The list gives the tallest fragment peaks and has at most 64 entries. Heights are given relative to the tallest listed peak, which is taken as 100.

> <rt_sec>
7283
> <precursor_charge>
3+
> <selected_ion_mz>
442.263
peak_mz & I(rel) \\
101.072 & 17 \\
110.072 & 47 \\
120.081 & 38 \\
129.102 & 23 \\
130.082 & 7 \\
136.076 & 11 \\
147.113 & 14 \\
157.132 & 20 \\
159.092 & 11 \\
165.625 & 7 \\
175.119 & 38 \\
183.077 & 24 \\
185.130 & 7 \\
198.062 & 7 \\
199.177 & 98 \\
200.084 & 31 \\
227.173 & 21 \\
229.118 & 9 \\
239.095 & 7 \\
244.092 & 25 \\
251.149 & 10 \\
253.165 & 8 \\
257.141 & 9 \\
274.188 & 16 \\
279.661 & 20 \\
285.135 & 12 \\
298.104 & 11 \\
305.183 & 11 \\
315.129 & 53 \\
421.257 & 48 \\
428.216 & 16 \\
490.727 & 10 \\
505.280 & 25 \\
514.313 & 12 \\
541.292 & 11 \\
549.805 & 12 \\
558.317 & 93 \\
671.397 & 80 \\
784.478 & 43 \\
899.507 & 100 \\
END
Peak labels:
y1 +R	175.119
y2 +V	274.188
y3 +F	421.257
y4 +H	558.317
y4++	279.661
y5 +I	671.397
y6 +I	784.478
y7 +D	899.507
y9++ +AQ	549.805
b2 +LL	227.173
b5 +AQD	541.292
y8-H2O++	505.280
a2	199.177
internal-LA-CO	157.132
internal-LA	185.130
internal-DI	229.118
internal-QD	244.092
internal-IH	251.149
internal-HF-CO	257.141
internal-HF	285.135
internal-AQD	315.129
internal-LAQD	428.216
Q immonium	101.072
H immonium	110.072
F immonium	120.081
Top hit: LLAQDIIHFVR
Confidence in the match: secure, 99%
Mods: none | Elemental formula: C62H101N17O15 | Intensity explained: 82% | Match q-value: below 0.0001 | Protein match: Epoxide hydrolase 1 (EPHX1L, E1C7F4) | Location: 471-481 | Species: Gallus gallus | Precursor neutral mass: 1323.767 Da

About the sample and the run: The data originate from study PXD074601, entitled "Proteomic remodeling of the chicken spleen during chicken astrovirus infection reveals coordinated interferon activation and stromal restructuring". The sample was taken from Gallus gallus. Conditions of this sample: strain: specific-pathogen-free White Leghorn; material: spleen; time: 4 days post-infection. The protease used was trypsin. Data acquired on Q Exactive.